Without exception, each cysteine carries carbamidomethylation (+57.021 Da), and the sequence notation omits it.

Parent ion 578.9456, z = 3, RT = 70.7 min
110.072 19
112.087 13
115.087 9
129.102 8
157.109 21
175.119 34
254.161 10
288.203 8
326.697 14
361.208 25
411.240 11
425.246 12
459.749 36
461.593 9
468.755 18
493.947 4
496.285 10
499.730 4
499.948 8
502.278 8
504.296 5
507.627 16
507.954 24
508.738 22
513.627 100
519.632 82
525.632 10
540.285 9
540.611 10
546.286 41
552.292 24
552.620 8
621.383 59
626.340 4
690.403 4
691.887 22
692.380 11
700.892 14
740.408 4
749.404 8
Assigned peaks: 110.072 imm. H, 112.087 imm. R-NH3, 157.109 y1-H2O+, 175.119 y1+, 254.161 b2+, 288.203 y2+, 326.697 b5++, 361.208 b6-H3PO4++, 496.285 b4+, 508.738 b8-H3PO4++, 546.286 p-H3PO4+++, 621.383 y5+, 690.403 y6-H3PO4+
Call: RPIERS[Phospho]QS[Phospho]PVHLR (99%)
PTMs: phosphorylation on S6 and phosphorylation on S8
Chemical formula: C67H117N25O25P2
Theoretical neutral mass: 1733.8128 Da
Explained intensity: 37%
Source protein: Msx2-interacting protein (SPEN, Q96T58)
Protein positions: 720-732
Species: Homo sapiens
Measured neutral mass: 1733.815 Da

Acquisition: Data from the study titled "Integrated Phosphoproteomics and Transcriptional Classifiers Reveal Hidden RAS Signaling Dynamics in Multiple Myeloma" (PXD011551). Organism: Homo sapiens. Conditions of this sample: health: multiple myeloma; strain: MM.1S; extract: phosphopeptide enrichment (Fe3+-IMAC). Digestion of the proteins employed trypsin. Data were collected with HCD fragmentation on Q Exactive Plus.